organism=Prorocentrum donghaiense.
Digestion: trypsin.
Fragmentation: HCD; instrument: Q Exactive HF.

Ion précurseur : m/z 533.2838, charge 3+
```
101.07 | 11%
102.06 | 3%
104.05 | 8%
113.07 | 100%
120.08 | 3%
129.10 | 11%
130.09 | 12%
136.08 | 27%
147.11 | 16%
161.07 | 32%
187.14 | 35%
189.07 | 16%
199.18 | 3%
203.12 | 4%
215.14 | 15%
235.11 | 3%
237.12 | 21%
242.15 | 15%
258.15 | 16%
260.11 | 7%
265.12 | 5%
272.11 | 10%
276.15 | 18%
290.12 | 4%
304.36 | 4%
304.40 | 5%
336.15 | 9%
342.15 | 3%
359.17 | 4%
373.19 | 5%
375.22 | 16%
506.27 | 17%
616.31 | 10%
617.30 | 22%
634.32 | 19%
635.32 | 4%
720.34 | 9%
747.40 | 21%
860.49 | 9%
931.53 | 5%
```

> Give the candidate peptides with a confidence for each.
GMTITYALIQMVEK
Confidence: confident, 99%
Other contenders: n/a

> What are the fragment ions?
101.07 -> imm(Q), 102.06 -> imm(E), 104.05 -> imm(M), 129.10 -> y1-H2O, 130.09 -> y1-NH3, 136.08 -> imm(Y), 147.11 -> y1, 161.07 -> a2, 187.14 -> internal TI-CO, 189.07 -> b2, 215.14 -> internal TI, 235.11 -> internal YA, 237.12 -> internal TY-CO, 242.15 -> internal IQ, 258.15 -> y2-H2O, 260.11 -> internal QM, 265.12 -> internal TY, 272.11 -> b3-H2O, 276.15 -> y2, 290.12 -> b3, 336.15 -> internal TYA, 359.17 -> internal QMV, 373.19 -> internal IQM, 375.22 -> y3, 506.27 -> y4, 616.31 -> y5-H2O, 617.30 -> y5-NH3, 634.32 -> y5, 720.34 -> b7-H2O, 747.40 -> y6, 860.49 -> y7, 931.53 -> y8

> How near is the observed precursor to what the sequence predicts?
Compared with the calculated m/z (533.2825), the error amounts to +2.5 ppm.